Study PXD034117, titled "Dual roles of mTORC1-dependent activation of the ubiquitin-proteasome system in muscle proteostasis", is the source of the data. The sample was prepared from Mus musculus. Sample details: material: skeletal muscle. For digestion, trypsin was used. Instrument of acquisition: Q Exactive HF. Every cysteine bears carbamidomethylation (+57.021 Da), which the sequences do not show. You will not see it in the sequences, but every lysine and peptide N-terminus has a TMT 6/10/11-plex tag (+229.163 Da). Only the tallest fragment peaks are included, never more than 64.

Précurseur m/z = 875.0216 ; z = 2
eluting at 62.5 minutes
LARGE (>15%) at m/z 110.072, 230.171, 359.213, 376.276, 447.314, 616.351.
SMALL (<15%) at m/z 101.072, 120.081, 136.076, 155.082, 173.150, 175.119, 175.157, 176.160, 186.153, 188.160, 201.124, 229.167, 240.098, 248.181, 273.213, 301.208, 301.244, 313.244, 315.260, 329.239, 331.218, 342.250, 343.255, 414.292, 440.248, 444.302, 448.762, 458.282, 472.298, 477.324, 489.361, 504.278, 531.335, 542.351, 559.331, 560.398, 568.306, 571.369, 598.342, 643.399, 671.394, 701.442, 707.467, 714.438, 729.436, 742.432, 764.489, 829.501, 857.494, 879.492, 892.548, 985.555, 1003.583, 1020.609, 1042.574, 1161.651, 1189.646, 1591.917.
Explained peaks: [(376.28, "y1"), (447.31, "y2"), (560.40, "y3"), (707.47, "y4"), (764.49, "y5"), (892.55, "y6"), (1020.61, "y7"), (359.21, "b1"), (472.30, "b2"), (559.33, "b3"), (616.35, "b4"), (729.44, "b5"), (857.49, "b6"), (985.56, "b7"), (1042.57, "b8"), (1189.65, "b9"), (1003.58, "y7-NH3"), (598.34, "b4-H2O"), (331.22, "a1"), (444.30, "a2"), (531.34, "a3"), (701.44, "a5"), (829.50, "a6"), (1161.65, "a9"), (101.07, "Q immonium"), (120.08, "F immonium"), (230.17, "tag ion")]
Potential peptides:
1. ELSGIQQGFLAK - 99%
Molecular formula: C74[13C]8H135N17[15N]2O22
Explained intensity: 61%
Cleavages seen: 11 of 11
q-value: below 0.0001
Measured neutral mass: 1748.029 Da
Likely co-fragmented peptide: ALQEAHQQTLDDLQAEEDKVNSLSK (4+), giving b2 414.29, b3 542.35, b4 671.39, b5 742.43, b6 879.49